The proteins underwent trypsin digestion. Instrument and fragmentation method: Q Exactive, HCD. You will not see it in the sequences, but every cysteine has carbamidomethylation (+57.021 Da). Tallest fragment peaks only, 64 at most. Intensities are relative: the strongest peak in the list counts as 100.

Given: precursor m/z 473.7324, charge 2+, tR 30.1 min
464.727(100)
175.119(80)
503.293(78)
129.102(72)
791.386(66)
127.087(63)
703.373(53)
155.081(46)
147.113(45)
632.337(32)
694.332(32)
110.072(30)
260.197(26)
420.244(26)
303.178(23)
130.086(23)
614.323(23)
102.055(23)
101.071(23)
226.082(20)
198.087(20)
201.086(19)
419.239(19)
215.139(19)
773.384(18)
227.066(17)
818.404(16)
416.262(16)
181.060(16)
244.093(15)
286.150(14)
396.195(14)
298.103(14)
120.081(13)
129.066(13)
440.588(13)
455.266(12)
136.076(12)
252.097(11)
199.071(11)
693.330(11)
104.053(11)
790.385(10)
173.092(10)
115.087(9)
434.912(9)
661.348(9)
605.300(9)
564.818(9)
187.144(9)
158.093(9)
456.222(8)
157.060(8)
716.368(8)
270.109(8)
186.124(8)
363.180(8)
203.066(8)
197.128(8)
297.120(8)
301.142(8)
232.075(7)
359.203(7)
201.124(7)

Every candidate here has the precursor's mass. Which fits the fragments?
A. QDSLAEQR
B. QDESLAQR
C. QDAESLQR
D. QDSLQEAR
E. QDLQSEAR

Selected: C, QDAESLQR. Number of matched b and y ions: 5 for A, 5 for B, 8 for C, 4 for D and 4 for E.

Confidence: 99%
Identified fragments: {"464.727": "prec-18^2+", "175.119": "y1", "503.293": "y4", "703.373": "y6", "632.337": "y5", "303.178": "y2", "614.323": "y5-18", "102.055": "imm E", "101.071": "a1", "226.082": "b2-18", "227.066": "b2-17", "818.404": "y7", "416.262": "y3", "244.093": "b2", "286.150": "y2-17", "298.103": "b3-17", "158.093": "y1-17", "297.120": "b3-18"}